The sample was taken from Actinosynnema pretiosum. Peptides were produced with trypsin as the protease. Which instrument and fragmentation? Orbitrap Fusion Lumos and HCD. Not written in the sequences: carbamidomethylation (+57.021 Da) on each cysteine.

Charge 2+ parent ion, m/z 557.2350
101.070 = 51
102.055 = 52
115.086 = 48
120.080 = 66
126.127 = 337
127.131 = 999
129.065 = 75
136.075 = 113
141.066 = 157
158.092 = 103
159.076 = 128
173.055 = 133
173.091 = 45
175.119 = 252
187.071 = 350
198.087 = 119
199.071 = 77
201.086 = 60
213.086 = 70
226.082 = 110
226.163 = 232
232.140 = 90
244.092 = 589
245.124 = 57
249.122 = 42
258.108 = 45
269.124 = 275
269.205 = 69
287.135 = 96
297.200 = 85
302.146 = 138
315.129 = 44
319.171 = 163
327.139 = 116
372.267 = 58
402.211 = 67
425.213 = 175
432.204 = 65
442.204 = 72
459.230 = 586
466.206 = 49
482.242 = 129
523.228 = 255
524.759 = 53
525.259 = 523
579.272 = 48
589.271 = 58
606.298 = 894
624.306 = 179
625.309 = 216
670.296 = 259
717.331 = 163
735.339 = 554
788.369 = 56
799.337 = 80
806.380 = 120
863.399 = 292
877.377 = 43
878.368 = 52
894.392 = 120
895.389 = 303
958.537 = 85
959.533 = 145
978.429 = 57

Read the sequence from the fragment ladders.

Precursor at m/z 557.2350 and 2+, hence neutral mass 1112.455 Da.

The y ladder begins at 19.018 (water plus a proton) and is read from the C-terminus:
y1 175.119: +156.101 = R
y2 232.140: +57.021 = G
y3 319.171: +87.031 = S
y4 466.206: +147.035 = M(+15.99)
y5 523.228: +57.022 = G
y6 670.296: +147.068 = F
y7 799.337: +129.041 = E
From: last y ion; to: whole peptide (MH+); difference: 314.13 = maybe Q + W; order not shown

b ladder, read from the N-terminal end, beginning with a proton (1.007):
b(n) 187.071: +186.064 = maybe W, or A + D, or E + G; order not shown
b(n) 244.092: +57.021 = G
b(n) 315.129: +71.037 = A

These steps get as far as [186.064 Da]GAEFGM[Oxidation]SGR, leaving the gaps open.

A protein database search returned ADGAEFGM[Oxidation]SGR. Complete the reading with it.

Gap 186.064 -> AD (186.064)
The peptide's calculated mass is 1112.456 Da.

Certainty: 0.99
Assigned peaks: 175.119: y(1); 232.140: y(2); 319.171: y(3); 466.206: y(4); 523.228: y(5); 670.296: y(6); 799.337: y(7); 187.071: b(2); 244.092: b(3); 315.129: b(4); 158.092: y(1)-NH3; 302.146: y(3)-NH3; 402.211: y(4)-CH4SO; 459.230: y(5)-CH4SO; 606.298: y(6)-CH4SO; 327.139: y(6)-NH3++; 735.339: y(7)-CH4SO; 806.380: y(8)-CH4SO; 863.399: y(9)-CH4SO; 978.429: y(10)-CH4SO; 226.082: b(3)-H2O; 159.076: a(2); 287.135: a(4); 258.108: int(GAE); 102.055: immonium E; 120.080: immonium F